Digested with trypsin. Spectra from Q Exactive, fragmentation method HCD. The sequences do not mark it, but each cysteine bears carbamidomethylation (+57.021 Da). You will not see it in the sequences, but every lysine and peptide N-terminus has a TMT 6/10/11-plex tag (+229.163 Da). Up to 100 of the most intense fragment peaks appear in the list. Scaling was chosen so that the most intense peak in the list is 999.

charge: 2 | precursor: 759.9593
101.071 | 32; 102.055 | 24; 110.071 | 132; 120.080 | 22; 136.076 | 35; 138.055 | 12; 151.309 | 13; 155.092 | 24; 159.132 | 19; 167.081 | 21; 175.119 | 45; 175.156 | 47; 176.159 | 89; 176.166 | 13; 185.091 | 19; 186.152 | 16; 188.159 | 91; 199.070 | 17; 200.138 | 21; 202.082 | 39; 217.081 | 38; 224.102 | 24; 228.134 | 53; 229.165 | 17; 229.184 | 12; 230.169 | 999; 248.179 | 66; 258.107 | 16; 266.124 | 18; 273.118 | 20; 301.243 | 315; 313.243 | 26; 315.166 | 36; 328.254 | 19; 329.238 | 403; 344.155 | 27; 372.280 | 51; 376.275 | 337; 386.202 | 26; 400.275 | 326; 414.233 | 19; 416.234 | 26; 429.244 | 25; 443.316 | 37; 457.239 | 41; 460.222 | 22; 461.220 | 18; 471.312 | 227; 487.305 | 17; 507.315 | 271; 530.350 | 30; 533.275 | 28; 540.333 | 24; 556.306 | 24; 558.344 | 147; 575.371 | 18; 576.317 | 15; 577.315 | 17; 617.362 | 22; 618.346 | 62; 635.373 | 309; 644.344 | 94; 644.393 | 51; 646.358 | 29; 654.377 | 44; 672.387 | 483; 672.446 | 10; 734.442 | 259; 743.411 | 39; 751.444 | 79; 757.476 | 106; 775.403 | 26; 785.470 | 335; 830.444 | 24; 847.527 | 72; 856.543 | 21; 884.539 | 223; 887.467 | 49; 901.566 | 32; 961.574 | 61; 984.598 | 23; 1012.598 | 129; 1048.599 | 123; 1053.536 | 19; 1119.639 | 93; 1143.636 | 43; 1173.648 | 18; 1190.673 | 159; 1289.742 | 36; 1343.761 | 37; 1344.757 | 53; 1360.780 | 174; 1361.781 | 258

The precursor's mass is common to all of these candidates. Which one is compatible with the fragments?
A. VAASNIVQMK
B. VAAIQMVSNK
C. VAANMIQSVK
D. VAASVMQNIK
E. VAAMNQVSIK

Best fit: A

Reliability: confident
Annotated peaks: {"101.071": "imm. Q", "200.138": "internal NI-CO", "202.082": "internal SN", "228.134": "internal NI", "230.169": "cleaved tag", "273.118": "internal ASN", "301.243": "a(1)", "315.166": "internal SNI", "329.238": "b(1)", "344.155": "internal AASN", "372.280": "a(2)", "376.275": "y(1)", "386.202": "internal ASNI", "400.275": "b(2)", "414.233": "internal SNIV", "443.316": "a(3)", "471.312": "b(3)", "507.315": "y(2)", "530.350": "a(4)", "540.333": "b(4)-H2O", "558.344": "b(4)", "617.362": "y(3)-H2O", "618.346": "y(3)-NH3", "635.373": "y(3)", "644.393": "a(5)", "654.377": "b(5)-H2O", "672.387": "b(5)", "734.442": "y(4)", "751.444": "prec-NH3++", "757.476": "a(6)", "785.470": "b(6)", "847.527": "y(5)", "856.543": "a(7)", "884.539": "b(7)", "961.574": "y(6)", "984.598": "a(8)", "1012.598": "b(8)", "1048.599": "y(7)", "1119.639": "y(8)", "1143.636": "b(9)", "1173.648": "y(9)-NH3", "1190.673": "y(9)"}